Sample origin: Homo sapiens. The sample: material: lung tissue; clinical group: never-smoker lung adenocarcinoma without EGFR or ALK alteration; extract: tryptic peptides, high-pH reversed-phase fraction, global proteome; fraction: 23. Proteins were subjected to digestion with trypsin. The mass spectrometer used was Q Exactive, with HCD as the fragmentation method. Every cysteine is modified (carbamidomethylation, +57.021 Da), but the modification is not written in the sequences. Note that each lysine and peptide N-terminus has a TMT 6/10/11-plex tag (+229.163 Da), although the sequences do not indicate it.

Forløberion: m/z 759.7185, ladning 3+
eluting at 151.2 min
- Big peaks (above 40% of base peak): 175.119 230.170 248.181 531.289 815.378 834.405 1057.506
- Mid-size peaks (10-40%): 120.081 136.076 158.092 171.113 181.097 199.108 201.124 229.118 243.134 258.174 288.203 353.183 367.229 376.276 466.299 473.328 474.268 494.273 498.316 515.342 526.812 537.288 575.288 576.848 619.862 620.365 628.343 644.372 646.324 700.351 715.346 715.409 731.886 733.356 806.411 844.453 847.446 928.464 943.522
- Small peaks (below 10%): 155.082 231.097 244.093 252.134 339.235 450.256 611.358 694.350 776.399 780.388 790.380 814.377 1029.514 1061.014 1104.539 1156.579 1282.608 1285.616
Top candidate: GYSYDLEVEQAYDLARR
Posterior probability: 0.99
Molecular formula: C98[13C]4H154N25[15N]O33 | Precursor mass error: +2.7 ppm | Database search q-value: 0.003 | Order not fixed by the main ion series: G1-Y2, Q10-D13, L14-R16
Ion assignments: {"136.076": "Y immonium", "158.092": "y(1)-NH3", "175.119": "y(1)", "230.170": "intact tag", "258.174": "y(4)²⁺", "450.256": "b(2)", "498.316": "y(4)-NH3", "515.342": "y(4)", "537.288": "b(3)", "700.351": "b(4)", "731.886": "y(12)²⁺", "776.399": "y(6)-NH3", "780.388": "y(13)-H2O²⁺", "815.378": "b(5)", "847.446": "y(7)-NH3", "928.464": "b(6)", "1029.514": "a(7)", "1057.506": "b(7)", "1104.539": "y(9)-NH3", "1156.579": "b(8)", "1285.616": "b(9)"}